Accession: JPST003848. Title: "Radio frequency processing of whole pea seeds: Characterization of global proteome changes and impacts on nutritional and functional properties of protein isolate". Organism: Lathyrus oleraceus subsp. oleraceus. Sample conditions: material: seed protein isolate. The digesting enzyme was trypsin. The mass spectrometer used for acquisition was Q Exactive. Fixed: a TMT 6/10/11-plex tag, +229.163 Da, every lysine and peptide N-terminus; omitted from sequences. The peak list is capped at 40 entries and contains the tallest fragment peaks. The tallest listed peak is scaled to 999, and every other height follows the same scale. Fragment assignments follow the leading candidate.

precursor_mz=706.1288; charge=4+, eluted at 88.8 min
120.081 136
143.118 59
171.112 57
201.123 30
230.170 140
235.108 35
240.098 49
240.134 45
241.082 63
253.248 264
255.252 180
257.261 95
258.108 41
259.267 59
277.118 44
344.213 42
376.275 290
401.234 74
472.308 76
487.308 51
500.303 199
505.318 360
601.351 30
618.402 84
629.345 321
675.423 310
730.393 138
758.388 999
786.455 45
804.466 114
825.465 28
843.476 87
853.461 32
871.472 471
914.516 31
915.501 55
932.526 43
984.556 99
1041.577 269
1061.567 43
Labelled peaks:
y1 +K 376.275
y2 +E 505.318
y3 +L 618.402
y4 +G 675.423
y5 +E 804.466
y6 +Q 932.526
y7 +E 1061.567
b1 +N 344.213
b2 +G 401.234
b3 +V 500.303
b4 +E 629.345
b5 +E 758.388
b6 +I 871.472
b7 +L 984.556
b8 +G 1041.577
y2-H2O 487.308
y5-H2O 786.455
y6-H2O 914.516
y6-NH3 915.501
b6-H2O 853.461
a3 472.308
a4 601.351
a5 730.393
a6 843.476
LG-CO internal 143.118
LG internal 171.112
SL internal 201.123
EQ-H2O internal 240.098
EQ internal 258.108
FE internal 277.118
imm F 120.081
tag ion 230.170
Match: NGVEEILGLGSLSDFEQEGLEK
Match confidence: near certain, 99%
Molecular formula: C118[13C]8H203N27[15N]2O43; Monoisotopic mass: 2820.4799 Da; Measured neutral mass: 2820.486 Da; Order taken from the database: L9-F15